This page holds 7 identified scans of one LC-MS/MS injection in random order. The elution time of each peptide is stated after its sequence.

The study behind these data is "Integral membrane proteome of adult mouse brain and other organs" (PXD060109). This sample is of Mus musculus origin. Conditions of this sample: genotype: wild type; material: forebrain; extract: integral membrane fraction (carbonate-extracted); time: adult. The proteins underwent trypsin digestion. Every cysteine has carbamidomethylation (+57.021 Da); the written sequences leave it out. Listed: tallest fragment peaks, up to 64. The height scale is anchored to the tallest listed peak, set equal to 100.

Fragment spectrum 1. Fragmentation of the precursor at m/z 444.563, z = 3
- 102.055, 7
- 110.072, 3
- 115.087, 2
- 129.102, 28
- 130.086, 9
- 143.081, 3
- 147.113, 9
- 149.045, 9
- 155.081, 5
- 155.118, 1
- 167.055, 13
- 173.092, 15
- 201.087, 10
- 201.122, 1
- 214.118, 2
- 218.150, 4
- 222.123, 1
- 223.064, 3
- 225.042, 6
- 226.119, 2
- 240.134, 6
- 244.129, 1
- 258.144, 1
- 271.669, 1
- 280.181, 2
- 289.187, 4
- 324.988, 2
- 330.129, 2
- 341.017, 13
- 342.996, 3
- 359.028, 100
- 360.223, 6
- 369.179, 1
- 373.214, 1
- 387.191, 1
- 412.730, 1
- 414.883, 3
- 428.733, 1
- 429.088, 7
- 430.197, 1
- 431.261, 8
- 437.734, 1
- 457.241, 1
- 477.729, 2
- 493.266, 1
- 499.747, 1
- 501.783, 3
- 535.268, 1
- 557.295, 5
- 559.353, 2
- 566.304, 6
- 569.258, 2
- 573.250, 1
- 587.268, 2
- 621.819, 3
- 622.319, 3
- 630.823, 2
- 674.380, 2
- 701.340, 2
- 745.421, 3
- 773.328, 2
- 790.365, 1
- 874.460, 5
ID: AEEKEADKAAAAK, almost certain, 99%
Marked peaks:
  102.055 immonium E
  129.102 y1-H2O
  130.086 y1-NH3
  147.113 y1
  173.092 a2
  201.087 b2
  201.122 y2-NH3
  214.118 AAA internal
  218.150 y2
  271.669 y6-NH3^2
  280.181 y6^2
  289.187 y3
  330.129 b3
  360.223 y4
  373.214 y8^2
  428.733 y9-H2O^2
  431.261 y5
  437.734 y9^2
  477.729 b9-H2O^2
  493.266 y10-NH3^2
  501.783 y10^2
  557.295 y11-H2O^2
  559.353 y6
  566.304 y11^2
  569.258 b5-H2O
  587.268 b5
  621.819 y12-H2O^2
  622.319 y12-H2O^2 isotope
  630.823 y12^2
  674.380 y7
  745.421 y8
  773.328 b7
  874.460 y9
Recorded at 14.1 min

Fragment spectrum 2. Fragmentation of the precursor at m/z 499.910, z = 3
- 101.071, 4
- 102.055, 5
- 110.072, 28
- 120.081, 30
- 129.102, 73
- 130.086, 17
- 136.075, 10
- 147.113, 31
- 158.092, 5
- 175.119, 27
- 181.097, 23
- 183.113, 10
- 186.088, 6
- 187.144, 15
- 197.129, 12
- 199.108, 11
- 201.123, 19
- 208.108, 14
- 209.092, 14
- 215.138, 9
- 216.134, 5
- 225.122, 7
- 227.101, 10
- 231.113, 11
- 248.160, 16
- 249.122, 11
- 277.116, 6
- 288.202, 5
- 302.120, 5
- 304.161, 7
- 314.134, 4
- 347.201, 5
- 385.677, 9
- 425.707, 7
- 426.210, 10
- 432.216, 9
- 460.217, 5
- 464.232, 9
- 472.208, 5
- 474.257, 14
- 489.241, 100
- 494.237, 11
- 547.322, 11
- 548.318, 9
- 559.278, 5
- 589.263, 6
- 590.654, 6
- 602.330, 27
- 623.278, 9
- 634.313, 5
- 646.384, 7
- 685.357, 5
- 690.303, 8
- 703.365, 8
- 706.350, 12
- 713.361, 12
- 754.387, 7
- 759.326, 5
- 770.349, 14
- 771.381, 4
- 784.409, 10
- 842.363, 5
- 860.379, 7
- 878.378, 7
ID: EFSKDTSTIGQER, almost certain, 99%
Marked peaks:
  101.071 immonium Q
  102.055 a1
  120.081 immonium F
  158.092 y1-NH3
  175.119 y1
  249.122 a2
  277.116 b2
  304.161 y2
  432.216 y3
  472.208 y4-NH3
  489.241 y4
  494.237 parent-NH3^3
  559.278 y10-NH3^2
  589.263 b5-H2O
  602.330 y5
  685.357 y6-H2O
  690.303 b6-H2O
  703.365 y6
  878.378 b8-H2O
Recorded at 44.5 min

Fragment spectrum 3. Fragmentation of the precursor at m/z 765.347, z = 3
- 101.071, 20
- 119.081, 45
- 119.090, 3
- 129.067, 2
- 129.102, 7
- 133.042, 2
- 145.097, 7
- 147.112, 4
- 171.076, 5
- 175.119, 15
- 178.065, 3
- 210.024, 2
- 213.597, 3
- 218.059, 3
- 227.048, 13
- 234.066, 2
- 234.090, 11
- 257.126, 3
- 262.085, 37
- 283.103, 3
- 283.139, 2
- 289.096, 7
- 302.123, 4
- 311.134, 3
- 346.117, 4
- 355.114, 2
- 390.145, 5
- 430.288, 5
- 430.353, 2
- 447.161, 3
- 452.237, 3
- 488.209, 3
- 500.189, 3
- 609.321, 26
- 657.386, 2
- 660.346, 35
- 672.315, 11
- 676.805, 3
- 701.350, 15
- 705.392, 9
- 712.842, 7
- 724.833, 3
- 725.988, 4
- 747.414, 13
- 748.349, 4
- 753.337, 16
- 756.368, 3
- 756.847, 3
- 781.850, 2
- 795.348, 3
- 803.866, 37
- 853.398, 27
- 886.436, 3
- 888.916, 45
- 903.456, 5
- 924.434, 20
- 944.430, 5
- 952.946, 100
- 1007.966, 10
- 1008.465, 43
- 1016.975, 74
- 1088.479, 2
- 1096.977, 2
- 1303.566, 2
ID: TCQGAAVTGQQCEGTGEEVRR, almost certain, 99%
Marked peaks:
  101.071 immonium Q
  129.067 GA internal
  133.042 immonium C(cam)
  175.119 y1
  234.090 a2
  257.126 QQ internal
  262.085 b2
  289.096 CQ internal
  346.117 CQG internal
  390.145 b3
  430.288 y3
  447.161 b4
  452.237 y8^2
  500.189 b5-H2O
  724.833 y12^2
  753.337 y13^2
  795.348 y14-NH3^2
  803.866 y14^2
  853.398 y15^2
  886.436 y8-NH3
  888.916 y16^2
  903.456 y8
  924.434 y17^2
  944.430 y18-NH3^2
  952.946 y18^2
  1007.966 y19-H2O^2
  1008.465 y19-NH3^2
  1016.975 y19^2
  1088.479 y20-NH3^2
  1303.566 y11-NH3
Recorded at 40.6 min

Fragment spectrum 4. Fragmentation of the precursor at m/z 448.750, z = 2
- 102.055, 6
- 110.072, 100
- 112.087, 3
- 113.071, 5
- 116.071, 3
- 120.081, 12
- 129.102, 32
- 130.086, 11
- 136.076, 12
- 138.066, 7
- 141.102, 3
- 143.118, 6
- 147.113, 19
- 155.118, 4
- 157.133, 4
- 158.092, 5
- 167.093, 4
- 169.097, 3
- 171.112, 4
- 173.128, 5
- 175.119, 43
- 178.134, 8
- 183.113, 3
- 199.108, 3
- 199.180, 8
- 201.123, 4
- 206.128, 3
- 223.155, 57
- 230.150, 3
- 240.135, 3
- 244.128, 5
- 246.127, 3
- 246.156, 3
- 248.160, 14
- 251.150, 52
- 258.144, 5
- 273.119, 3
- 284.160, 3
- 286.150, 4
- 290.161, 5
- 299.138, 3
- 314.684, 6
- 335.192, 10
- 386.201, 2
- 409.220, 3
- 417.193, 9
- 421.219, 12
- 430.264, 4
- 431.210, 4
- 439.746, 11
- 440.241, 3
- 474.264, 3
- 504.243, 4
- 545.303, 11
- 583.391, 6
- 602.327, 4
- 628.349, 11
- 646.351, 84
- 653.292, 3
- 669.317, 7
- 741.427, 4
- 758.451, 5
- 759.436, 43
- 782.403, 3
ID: HLTAALDR, almost certain, 99%
Marked peaks:
  110.072 immonium H
  112.087 immonium R-NH3
  158.092 y1-NH3
  175.119 y1
  223.155 a2
  244.128 TAA internal
  251.150 b2
  273.119 y2-NH3
  386.201 y3-NH3
  439.746 parent-H2O^2
  440.241 parent-NH3^2
  474.264 y4
  545.303 y5
  646.351 y6
  741.427 y7-H2O
  759.436 y7
Recorded at 37.0 min

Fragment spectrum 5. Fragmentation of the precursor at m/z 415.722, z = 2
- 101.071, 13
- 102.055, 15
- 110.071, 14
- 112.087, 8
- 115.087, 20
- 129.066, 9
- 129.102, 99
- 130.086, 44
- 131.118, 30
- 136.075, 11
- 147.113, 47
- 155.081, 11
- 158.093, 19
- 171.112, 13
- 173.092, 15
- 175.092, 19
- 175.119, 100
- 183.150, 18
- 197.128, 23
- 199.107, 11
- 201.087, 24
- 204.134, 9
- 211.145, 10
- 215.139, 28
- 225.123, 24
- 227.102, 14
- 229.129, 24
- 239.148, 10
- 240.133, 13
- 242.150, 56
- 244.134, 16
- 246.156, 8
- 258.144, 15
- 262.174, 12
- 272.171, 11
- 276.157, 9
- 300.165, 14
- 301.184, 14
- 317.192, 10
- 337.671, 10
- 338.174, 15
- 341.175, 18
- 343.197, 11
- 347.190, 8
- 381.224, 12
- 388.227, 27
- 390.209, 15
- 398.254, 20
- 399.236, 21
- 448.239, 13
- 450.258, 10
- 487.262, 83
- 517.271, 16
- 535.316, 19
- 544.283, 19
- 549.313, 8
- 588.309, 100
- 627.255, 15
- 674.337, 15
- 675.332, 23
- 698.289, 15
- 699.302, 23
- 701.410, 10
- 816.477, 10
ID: ELAEAAAR, almost certain, 99%
Marked peaks:
  102.055 a1
  112.087 immonium R-NH3
  158.093 y1-NH3
  175.119 y1
  215.139 a2
  225.123 b2-H2O
  229.129 y2-NH3
  246.156 y2
  300.165 y3-NH3
  317.192 y3
  388.227 y4
  517.271 y5
  588.309 y6
Recorded at 28.4 min

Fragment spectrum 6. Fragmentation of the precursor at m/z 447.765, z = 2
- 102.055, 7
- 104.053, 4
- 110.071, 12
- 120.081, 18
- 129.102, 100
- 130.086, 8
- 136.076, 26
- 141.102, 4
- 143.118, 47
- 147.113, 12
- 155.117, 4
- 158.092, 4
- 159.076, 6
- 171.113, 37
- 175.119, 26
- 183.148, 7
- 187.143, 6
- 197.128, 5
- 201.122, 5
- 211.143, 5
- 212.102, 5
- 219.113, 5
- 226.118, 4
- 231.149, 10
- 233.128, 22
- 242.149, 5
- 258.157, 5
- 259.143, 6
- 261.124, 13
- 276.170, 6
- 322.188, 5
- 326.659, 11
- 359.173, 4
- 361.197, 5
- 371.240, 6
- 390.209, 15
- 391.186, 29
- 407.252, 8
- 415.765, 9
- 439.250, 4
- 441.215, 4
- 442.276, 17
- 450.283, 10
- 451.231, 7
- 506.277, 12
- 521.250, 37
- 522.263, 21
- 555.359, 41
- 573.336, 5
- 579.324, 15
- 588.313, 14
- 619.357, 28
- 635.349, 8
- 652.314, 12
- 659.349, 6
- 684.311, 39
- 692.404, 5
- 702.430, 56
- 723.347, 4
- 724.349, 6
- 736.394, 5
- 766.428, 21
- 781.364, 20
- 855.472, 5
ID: KFLALM[Oxidation]R, almost certain, 98%
Marked peaks:
  104.053 immonium M
  120.081 immonium F
  158.092 y1-NH3
  175.119 y1
  258.157 b2-H2O
  259.143 b2-NH3
  276.170 b2
  371.240 b3-H2O
  415.765 parent-CH4SO^2
  439.250 parent-NH3^2
  442.276 b4-H2O
  506.277 y4
  555.359 b5-H2O
  619.357 y5
  702.430 y6-CH4SO
  766.428 y6
Likely co-fragmented peptide: GLAPNFM[Oxidation]K (2+), giving y1 147.113, b2 171.113, b3 242.149, y3 441.215, y5 652.314, y6 723.347
Recorded at 57.7 min

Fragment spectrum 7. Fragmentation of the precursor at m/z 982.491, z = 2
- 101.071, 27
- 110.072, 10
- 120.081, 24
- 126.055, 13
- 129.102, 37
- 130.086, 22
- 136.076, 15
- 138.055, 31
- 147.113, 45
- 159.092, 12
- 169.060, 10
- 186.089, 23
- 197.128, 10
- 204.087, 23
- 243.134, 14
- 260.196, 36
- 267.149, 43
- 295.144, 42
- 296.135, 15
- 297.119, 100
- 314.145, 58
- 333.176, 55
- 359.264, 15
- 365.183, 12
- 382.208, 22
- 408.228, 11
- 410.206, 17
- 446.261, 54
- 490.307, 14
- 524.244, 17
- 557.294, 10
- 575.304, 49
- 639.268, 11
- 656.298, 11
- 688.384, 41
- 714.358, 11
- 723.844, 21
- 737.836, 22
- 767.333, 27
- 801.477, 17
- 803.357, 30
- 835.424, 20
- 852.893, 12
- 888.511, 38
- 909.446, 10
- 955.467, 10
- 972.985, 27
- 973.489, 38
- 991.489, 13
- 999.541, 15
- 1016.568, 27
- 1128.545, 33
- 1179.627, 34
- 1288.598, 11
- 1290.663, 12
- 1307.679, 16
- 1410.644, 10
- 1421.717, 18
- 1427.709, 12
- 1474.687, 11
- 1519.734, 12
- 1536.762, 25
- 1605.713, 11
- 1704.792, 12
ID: FFLENGKHDEAWMVLK, almost certain, 99%
Marked peaks:
  110.072 immonium H
  120.081 immonium F
  129.102 y1-H2O
  130.086 y1-NH3
  147.113 y1
  159.092 immonium W
  260.196 y2
  267.149 a2
  295.144 b2
  359.264 y3
  408.228 b3
  490.307 y4
  714.358 y12^2
  737.836 b12^2
  803.357 b13^2
  835.424 y14^2
  852.893 b14^2
  909.446 b15^2
  955.467 b8-H2O
  973.489 b8
  991.489 y8
  1128.545 y9
  1288.598 b11
  1427.709 y12
  1474.687 b12
  1605.713 b13
  1704.792 b14
Likely co-fragmented peptide: QGQIDNQYQSLLELGEK (2+), giving b3 314.145, y3 333.176, y4 446.261, y5 575.304, b6 656.298, y6 688.384, y10 1179.627, y11 1307.679, y12 1421.717, y13 1536.762
Recorded at 110.5 min